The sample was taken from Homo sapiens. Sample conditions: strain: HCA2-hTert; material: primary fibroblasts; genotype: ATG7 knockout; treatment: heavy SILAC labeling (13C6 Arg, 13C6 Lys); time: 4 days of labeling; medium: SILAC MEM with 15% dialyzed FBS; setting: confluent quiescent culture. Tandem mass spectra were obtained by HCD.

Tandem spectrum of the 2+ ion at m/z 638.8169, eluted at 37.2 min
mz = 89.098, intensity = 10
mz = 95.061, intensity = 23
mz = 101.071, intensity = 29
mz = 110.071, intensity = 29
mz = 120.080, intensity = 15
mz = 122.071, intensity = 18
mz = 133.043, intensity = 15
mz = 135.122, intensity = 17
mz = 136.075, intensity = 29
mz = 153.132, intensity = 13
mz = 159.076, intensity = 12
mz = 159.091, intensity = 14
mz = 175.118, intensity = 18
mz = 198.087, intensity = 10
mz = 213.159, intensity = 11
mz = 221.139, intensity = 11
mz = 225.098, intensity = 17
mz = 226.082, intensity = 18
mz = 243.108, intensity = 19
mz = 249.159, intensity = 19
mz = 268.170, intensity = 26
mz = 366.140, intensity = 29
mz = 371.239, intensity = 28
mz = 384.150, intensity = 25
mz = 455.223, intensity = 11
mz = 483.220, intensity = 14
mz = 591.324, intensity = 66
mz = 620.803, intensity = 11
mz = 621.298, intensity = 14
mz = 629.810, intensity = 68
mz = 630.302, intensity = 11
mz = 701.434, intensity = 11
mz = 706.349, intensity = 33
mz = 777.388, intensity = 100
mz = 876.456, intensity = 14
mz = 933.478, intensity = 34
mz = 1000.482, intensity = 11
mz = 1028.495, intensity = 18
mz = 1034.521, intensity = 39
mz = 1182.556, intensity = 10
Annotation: 101.071: a1; 136.075: imm. Y; 159.076: internal-TG; 175.118: y1; 225.098: b2-H2O; 226.082: b2-NH3; 243.108: b2; 371.239: y3; 384.150: b4-NH3; 483.220: b5-NH3; 591.324: y5; 629.810: precursor-H2O++; 630.302: precursor-NH3++; 706.349: y6; 777.388: y7; 876.456: y8; 933.478: y9; 1034.521: y10
Peptide candidates:
1) QNTGVADGYPVR, 99%
Modified residues: none | Calculated mass: 1275.6208 Da | Mass error: -1.2 ppm | Cleavages seen: 8 of 11